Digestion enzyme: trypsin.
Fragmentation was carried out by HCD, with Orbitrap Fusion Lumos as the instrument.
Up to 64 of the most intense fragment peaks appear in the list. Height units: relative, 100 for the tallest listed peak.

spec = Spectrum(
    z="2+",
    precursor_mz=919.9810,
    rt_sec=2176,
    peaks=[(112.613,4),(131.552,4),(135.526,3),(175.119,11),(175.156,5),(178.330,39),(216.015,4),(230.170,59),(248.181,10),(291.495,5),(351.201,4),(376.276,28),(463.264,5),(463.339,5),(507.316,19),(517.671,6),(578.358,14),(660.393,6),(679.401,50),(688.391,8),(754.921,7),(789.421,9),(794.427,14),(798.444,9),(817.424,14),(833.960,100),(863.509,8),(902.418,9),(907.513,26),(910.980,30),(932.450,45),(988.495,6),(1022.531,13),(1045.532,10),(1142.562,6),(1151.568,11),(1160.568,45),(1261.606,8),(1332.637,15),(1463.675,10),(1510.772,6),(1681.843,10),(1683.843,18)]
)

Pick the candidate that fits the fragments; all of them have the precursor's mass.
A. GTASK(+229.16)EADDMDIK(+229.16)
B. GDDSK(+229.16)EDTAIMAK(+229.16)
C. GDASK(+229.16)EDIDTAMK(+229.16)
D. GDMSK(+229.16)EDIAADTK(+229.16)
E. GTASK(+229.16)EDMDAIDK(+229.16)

C, that is, GDASK(+229.16)EDIDTAMK(+229.16). Totals of matched b and y ions: 2 for A, 6 for B, 19 for C, 3 for D and 2 for E.

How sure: 0.99
Peak identities:
intact tag	230.17
y1	376.28
y2	507.32
y3	578.36
y4	679.40
b5	688.39
y9++	754.92
y10-H2O++	789.42
y5	794.43
y10++	798.44
b6	817.42
y11++	833.96
y6	907.51
p-H2O++	910.98
b7	932.45
y7	1022.53
b8	1045.53
b9-H2O	1142.56
y8	1151.57
b9	1160.57
b10	1261.61
b11	1332.64
b12	1463.68